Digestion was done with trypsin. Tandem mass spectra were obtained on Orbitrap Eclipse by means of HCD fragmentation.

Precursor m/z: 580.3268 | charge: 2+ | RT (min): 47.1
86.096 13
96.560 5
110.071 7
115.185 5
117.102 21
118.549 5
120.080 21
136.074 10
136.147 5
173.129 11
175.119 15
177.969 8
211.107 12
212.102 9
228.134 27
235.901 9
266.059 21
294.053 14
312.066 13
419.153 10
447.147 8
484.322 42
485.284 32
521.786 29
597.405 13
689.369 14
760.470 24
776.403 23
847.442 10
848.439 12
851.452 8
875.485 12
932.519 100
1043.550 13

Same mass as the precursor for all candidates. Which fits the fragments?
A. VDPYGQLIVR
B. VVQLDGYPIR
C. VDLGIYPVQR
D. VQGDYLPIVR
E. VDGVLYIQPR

Candidate D. Looking at matched b and y ions, we get 1 for A, 1 for B, 1 for C, 7 for D and 1 for E.

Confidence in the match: 0.99
Matched peaks: 86.096 -> Imm-L/I; 136.074 -> Imm-Y; 175.119 -> y1; 211.107 -> b2-NH3; 228.134 -> b2; 484.322 -> y4; 521.786 -> y9-H2O 2+; 597.405 -> y5; 760.470 -> y6; 875.485 -> y7; 932.519 -> y8; 1043.550 -> y9-NH3